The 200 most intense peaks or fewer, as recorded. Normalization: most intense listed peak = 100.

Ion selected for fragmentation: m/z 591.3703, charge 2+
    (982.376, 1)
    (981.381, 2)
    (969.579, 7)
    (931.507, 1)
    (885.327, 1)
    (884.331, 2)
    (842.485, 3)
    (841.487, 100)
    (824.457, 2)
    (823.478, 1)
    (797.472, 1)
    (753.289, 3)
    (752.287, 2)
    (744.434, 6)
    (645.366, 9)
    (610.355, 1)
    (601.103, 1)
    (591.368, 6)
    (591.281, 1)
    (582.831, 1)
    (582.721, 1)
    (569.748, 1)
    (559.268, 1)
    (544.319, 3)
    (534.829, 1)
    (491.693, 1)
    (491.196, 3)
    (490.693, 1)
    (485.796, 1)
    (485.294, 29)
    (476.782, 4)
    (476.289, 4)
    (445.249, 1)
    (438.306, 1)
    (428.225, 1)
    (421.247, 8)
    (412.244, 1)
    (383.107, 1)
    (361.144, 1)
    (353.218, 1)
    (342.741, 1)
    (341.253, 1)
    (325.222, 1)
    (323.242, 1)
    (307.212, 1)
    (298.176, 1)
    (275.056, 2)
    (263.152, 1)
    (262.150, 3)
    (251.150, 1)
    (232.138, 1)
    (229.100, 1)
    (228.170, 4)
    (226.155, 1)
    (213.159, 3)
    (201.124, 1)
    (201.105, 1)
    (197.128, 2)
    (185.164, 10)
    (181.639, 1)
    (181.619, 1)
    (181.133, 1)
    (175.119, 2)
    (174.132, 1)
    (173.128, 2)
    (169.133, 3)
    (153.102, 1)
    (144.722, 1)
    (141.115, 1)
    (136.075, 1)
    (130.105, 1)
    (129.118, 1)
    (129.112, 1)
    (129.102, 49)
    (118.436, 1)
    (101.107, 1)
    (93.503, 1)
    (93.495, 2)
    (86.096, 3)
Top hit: LVKPVTVNVGR
Chance of being right: 99%
Elemental formula: C53H96N16O14
Error: -2.7 ppm
Explained intensity: 71%
Bond coverage: 9 of 10
Neutral mass: 1180.726 Da
Peptide ends: one end was not made by the enzyme
Order not shown by the fragments: N8-V9
Interpreted peaks: 841.487 (y8), 485.294 (y9²⁺), 185.164 (a2), 645.366 (y6), 421.247 (y8²⁺), 969.579 (y9), 744.434 (y7), 591.368 (p²⁺), 476.782 (y9-NH3²⁺), 476.289 (y9-H2O²⁺), 228.170 (int(VK)), 842.485 (y8 M+1), 213.159 (b2), 544.319 (y5), 86.096 (immonium L/I), 169.133 (int(PV-CO)), 173.128 (int(VT-CO)), 824.457 (y8-NH3), 175.119 (y1), 197.128 (int(PV)), 485.796 (y9²⁺ M+1), 445.249 (y4), 298.176 (int(PVT)), 226.155 (int(KP)), 823.478 (y8-H2O), 129.112 (immonium R), 325.222 (int(VKP)), 412.244 (y8-H2O²⁺), 428.225 (y4-NH3), 610.355 (int(PVTVNV)), 534.829 (y10²⁺), 201.124 (int(VT)), 101.107 (immonium K), 438.306 (b4), 174.132 (int(VT-CO) M+1), 232.138 (y2), 341.253 (b3), 323.242 (b3-H2O)

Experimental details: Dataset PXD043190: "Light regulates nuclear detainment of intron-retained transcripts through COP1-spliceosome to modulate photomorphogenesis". The sample was sourced from Arabidopsis thaliana. Conditions of this sample: genotype: DCS2 overexpression (YFP tag); treatment: immunoprecipitation bait DCS2 (YFP tag). Proteins were subjected to digestion with trypsin. Fragment spectra were generated by HCD and measured on Orbitrap Fusion.